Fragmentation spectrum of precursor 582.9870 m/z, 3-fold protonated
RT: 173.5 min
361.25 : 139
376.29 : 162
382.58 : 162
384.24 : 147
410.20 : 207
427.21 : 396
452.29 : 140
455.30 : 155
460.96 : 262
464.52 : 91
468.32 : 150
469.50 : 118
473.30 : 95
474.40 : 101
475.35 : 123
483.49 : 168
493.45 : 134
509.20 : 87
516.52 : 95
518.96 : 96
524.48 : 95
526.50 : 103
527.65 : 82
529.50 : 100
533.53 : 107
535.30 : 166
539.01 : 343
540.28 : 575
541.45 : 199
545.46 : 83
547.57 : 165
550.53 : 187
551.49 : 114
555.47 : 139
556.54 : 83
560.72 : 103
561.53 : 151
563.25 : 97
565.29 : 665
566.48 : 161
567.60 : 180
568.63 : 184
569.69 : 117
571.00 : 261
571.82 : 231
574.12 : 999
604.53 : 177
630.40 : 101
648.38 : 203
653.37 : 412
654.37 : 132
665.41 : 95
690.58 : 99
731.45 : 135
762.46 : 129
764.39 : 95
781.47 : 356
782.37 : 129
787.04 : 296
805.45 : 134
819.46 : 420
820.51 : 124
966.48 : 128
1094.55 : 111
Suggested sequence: [TMT6plex]-FGTLNGFQILHDR
Confidence: 0.99
Also possible: none
Mods: a TMT 6/10/11-plex tag on the N-terminus; Formula: C77[13C]4H124N21[15N]O21; Explained intensity: 41%; Cleavages seen: 9 of 12; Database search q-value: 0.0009; Residues the ladder does not order: F1-T3, H11-D12
Assignments: 410.20 is b6^2 or y3-NH3 | 427.21 is y3 | 493.45 is y8^2 | 535.30 is b3 | 539.01 is b8-H2O^2 | 540.28 is y4 | 541.45 is y4+i | 550.53 is y9^2 | 604.53 is b9^2 | 630.40 is b4-H2O | 648.38 is b4 | 653.37 is y5 | 654.37 is y5+i | 762.46 is b5 | 781.47 is y6 | 782.37 is y6+i | 787.04 is b12^2 | 819.46 is b6 | 820.51 is b6+i | 966.48 is b7 | 1094.55 is b8

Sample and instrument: Taxon: Mus musculus. Cleavage enzyme: trypsin. For these measurements the instrument was Orbitrap Fusion Lumos and fragmentation was done by CID. Expect fragment mass errors of up to 0.5 m/z.